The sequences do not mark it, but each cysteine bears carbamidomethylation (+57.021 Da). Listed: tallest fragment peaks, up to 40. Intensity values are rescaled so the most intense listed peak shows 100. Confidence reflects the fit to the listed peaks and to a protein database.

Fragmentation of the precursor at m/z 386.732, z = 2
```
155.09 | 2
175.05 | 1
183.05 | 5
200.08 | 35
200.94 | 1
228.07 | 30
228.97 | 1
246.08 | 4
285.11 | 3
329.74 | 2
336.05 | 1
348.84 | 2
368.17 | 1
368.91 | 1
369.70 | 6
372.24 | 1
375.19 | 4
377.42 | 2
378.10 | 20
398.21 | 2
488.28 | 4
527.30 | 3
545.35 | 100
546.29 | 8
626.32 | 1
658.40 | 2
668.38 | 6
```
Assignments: 545.35 [y5], 200.08 [a2], 228.07 [b2], 546.29 [y5 M+1], 375.19 [y3], 488.28 [y4], 246.08 [y2], 285.11 [b3], 398.21 [b4], 626.32 [b6]
Possible peptides: {"NLGIEVK": 0.99}
Mods: none; Calculated mass: 771.4491 Da; Share of listed intensity explained: 76%; Cleavages seen: 5 of 6; Species: Thermaerobacillus caldiproteolyticus

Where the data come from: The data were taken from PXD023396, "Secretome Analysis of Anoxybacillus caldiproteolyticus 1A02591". Species: Thermaerobacillus caldiproteolyticus. Sample conditions: strain: 1A02591; material: culture supernatant (secretome); medium: casein medium (0.3% casein, 0.2% yeast extract, artificial seawater, pH 7.5); time: 12 h growth at 55°C; extract: TCA/acetone precipitated proteins, trypsin digest; genome: JAEILW000000000. Proteins were subjected to digestion with trypsin. Tandem mass spectra were obtained on LTQ Orbitrap Elite by means of CID fragmentation. The fragment scans are low resolution (about ±0.5 m/z).